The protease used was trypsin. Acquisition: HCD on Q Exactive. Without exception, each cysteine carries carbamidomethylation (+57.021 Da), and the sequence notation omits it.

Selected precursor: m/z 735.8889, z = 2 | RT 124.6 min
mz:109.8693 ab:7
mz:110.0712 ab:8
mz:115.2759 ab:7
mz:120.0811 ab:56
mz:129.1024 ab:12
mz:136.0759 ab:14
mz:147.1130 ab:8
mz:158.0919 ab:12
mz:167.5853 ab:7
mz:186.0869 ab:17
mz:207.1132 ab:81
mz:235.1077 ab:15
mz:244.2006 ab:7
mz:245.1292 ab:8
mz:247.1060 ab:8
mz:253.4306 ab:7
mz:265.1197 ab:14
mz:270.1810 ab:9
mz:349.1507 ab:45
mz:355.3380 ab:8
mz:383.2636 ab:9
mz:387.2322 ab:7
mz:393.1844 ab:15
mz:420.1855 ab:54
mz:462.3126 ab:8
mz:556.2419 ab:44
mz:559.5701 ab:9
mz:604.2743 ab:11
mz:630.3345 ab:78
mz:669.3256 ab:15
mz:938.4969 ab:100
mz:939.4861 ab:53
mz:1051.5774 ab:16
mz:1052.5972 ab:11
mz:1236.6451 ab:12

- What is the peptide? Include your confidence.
  SFNAIGVLIYMDK (confidence 99%)

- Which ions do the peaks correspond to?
  147.1130 y1
393.1844 y3
556.2419 y4
669.3256 y5
938.4969 y8
1051.5774 y9
1236.6451 y11
235.1077 b2
349.1507 b3
420.1855 b4
129.1024 y1-H2O
207.1132 a2
158.0919 NA-CO internal
186.0869 NA internal
270.1810 IGV internal
383.2636 IGVL internal
120.0811 F immonium
136.0759 Y immonium

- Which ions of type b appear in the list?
  b2, b3 and b4.

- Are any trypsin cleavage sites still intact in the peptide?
  There are none.

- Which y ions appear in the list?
  y1, y3, y4, y5, y8, y9 and y11.